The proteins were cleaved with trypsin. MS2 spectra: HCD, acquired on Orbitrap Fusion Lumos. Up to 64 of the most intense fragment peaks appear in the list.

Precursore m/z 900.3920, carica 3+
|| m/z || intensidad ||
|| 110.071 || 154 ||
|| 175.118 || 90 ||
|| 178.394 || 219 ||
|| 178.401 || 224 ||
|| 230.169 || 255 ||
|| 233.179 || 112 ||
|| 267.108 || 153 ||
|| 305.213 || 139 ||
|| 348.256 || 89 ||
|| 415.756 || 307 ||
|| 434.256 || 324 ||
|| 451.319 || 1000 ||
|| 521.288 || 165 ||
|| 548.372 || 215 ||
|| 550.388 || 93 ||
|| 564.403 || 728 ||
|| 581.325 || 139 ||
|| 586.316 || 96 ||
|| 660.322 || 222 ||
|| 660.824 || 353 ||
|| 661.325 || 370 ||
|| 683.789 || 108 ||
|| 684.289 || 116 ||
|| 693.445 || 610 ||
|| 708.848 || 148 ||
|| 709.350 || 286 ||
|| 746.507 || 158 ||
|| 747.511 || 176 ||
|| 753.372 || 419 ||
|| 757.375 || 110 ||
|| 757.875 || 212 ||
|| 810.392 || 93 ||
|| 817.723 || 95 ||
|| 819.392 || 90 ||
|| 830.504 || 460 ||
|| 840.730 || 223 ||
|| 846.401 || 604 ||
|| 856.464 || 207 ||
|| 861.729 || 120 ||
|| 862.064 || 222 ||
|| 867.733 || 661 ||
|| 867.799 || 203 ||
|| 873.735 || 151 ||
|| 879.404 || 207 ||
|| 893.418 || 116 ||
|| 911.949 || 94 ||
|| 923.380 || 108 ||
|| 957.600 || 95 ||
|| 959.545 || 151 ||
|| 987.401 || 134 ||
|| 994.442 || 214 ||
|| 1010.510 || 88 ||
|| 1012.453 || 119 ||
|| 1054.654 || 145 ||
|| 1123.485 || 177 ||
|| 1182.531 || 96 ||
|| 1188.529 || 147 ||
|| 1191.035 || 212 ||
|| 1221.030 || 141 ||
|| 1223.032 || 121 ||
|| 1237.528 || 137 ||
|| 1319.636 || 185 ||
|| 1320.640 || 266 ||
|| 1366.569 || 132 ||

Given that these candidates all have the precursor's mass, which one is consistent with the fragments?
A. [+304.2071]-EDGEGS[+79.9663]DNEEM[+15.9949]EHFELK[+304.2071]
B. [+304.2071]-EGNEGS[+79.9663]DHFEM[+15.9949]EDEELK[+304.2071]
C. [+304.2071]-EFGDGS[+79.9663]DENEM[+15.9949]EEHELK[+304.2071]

C

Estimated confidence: 99%
Peak annotations: 110.071 [imm H] | 267.108 [int(EH)] | 305.213 [intact tag] | 415.756 [y4++] | 434.256 [b1+] | 451.319 [y1+] | 564.403 [y2+] | 581.325 [b2+] | 693.445 [y3+] | 753.372 [b4+] | 810.392 [b5+] | 830.504 [y4+] | 867.733 [precursor-H3PO4+++] | 959.545 [y5+] | 994.442 [b7-H3PO4+] | 1123.485 [b8-H3PO4+] | 1237.528 [b9-H3PO4+] | 1366.569 [b10-H3PO4+]